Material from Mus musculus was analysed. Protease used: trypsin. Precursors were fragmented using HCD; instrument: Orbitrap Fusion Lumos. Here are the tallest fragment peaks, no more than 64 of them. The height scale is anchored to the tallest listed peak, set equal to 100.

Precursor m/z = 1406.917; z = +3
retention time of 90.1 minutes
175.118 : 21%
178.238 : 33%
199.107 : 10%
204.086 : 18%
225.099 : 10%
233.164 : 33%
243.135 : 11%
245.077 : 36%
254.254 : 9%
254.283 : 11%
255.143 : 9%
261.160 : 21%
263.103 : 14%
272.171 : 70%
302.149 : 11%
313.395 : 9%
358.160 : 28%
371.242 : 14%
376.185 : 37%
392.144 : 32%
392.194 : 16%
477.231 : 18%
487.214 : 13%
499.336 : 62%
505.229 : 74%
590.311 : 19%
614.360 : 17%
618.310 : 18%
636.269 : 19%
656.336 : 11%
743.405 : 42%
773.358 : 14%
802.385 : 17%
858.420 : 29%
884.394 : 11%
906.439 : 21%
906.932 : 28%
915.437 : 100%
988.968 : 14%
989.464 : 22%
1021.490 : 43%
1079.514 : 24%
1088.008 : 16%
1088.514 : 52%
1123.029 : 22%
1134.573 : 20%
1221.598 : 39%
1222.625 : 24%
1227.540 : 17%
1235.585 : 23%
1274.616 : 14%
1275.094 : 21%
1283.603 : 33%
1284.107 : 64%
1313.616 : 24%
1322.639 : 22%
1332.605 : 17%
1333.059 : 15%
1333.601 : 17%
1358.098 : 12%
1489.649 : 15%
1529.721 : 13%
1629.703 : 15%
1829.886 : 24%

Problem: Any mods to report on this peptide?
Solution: Yes, this peptide carries carbamidomethylation on C8, carbamidomethylation on C10, phosphorylation on S12 and phosphorylation on S16.

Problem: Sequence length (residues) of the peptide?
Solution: 35 residues.

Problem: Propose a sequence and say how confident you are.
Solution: IFDEIMGC[+57.0215]FC[+57.0215]DS[+79.9663]PPQS[+79.9663]PTFPESGHTSLYDEDKVPR, probability 0.98

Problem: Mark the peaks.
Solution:
175.118 y1+
199.107 int PT
233.164 a2+
243.135 int EI
245.077 int DE
255.143 y2-NH3+
261.160 b2+
263.103 int FD
272.171 y2+
358.160 int DEI
371.242 y3+
376.185 b3+
392.144 int FDE
477.231 a4+
487.214 b4-H2O+
499.336 y4+
505.229 b4+
614.360 y5+
618.310 b5+
743.405 y6+
802.385 y14++
858.420 y7+
906.439 y16-H2O++
906.932 y16-NH3++
915.437 y16++
988.968 y17++
989.464 y17++ M+1
1021.490 y8+
1079.514 y19-NH3++
1088.008 y19++
1134.573 y9+
1221.598 y10+
1283.603 y23-H3PO4++
1284.107 y23-H3PO4++ M+1
1322.639 y11+
1332.605 y23++
1829.886 y16+

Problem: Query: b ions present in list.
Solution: b2, b3, b4 and b5.